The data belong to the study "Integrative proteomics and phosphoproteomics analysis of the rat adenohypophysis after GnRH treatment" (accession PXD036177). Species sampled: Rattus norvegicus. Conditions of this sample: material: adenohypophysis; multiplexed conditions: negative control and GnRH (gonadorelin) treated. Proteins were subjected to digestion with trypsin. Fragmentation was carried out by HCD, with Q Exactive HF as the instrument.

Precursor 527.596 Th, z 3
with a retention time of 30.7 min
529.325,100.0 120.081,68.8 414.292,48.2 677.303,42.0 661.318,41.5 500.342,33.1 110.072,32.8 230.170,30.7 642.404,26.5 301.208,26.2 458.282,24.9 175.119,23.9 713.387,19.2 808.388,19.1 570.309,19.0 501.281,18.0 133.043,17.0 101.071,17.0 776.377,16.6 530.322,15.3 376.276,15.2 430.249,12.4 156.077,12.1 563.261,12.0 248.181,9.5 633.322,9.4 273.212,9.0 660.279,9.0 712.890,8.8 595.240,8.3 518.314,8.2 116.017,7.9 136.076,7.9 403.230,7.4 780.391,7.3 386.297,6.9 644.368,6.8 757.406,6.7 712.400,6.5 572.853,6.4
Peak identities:
ion	m/z
imm. Q	101.071
imm. H	110.072
y1	156.077
cleaved tag	230.170
b2	458.282
y5	595.240
b4	642.404
Proposed peptide: [TMT6plex]-LDALQDTGMNHH
Posterior probability: 80%
Next best: another sequence or form 20%
Neutral mass: 1579.766 Da